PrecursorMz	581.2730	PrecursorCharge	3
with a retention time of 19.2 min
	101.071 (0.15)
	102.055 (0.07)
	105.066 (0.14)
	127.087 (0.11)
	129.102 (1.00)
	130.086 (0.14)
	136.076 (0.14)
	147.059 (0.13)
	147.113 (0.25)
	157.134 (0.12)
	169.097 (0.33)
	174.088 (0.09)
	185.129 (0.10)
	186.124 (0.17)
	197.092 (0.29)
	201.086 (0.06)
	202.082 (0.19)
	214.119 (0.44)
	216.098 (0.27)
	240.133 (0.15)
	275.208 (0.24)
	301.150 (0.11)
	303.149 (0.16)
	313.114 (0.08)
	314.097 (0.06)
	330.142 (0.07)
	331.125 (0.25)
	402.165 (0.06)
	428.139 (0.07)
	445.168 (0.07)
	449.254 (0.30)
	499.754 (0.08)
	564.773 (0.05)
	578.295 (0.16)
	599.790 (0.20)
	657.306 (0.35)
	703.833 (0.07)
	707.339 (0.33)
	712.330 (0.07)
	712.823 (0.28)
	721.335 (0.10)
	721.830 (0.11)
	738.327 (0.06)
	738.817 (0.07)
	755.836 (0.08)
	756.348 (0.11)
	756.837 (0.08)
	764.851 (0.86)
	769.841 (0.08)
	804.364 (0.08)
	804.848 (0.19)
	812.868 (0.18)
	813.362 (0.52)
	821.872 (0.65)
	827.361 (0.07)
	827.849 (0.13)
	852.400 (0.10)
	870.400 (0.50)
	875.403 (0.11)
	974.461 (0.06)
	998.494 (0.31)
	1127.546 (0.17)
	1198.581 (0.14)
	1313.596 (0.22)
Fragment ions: {"129.102": "y1-H2O", "764.851": "y12^2", "821.872": "y13^2", "813.362": "y13-NH3^2", "870.400": "y6", "214.119": "b2", "657.306": "y10^2", "707.339": "y5", "998.494": "y7", "449.254": "y3", "197.092": "b2-NH3", "712.823": "y11-NH3^2", "216.098": "int SQ", "147.113": "y1", "331.125": "int SQD", "275.208": "y2", "1313.596": "y10", "599.790": "y9^2", "202.082": "int NS", "812.868": "y13-H2O^2", "1127.546": "y8", "186.124": "a2", "303.149": "int C(pam)K", "578.295": "y4", "101.071": "immonium Q", "130.086": "y1-NH3", "136.076": "immonium Y", "1198.581": "y9", "301.150": "b3", "721.335": "y11^2", "852.400": "y6-H2O", "174.088": "int NS-CO", "313.114": "int SQD-H2O", "499.754": "y7^2", "712.330": "y11-H2O^2", "445.168": "int NSQD", "102.055": "immonium E", "330.142": "int NSQ", "402.165": "int SQDA", "201.086": "int AE"}
Candidate peptides:
  VNSQDAEKYEEC(pam)KK, probability 90%
Mods: propionamide on C12 | Formula: C72H116N20O28S | Explained intensity: 79% | Backbone bonds with an ion: 13 of 13 | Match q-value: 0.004 | Species: Plasmodium falciparum | Observed mass: 1740.797 Da | Order taken from the database: none

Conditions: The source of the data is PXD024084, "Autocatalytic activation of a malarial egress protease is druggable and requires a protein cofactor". Taxon: Plasmodium falciparum 3D7. The study examines how the malaria parasite egress protease SERA6 is activated at egress. Internally HA-tagged SERA6 (SERA6-mTAP) was immunoprecipitated from schizonts sampled over the course of egress. Coomassie-stained gel bands were analysed by peptide mapping to define the processed SERA6 species and co-purifying proteins. Recorded for this sample: material: schizonts (in human erythrocytes); extract: anti-HA immunoprecipitate, SDS-PAGE gel band; fraction: gel band A. enzyme=trypsin. Mass spectrometer: Orbitrap Fusion Lumos. Fragmentation method: HCD.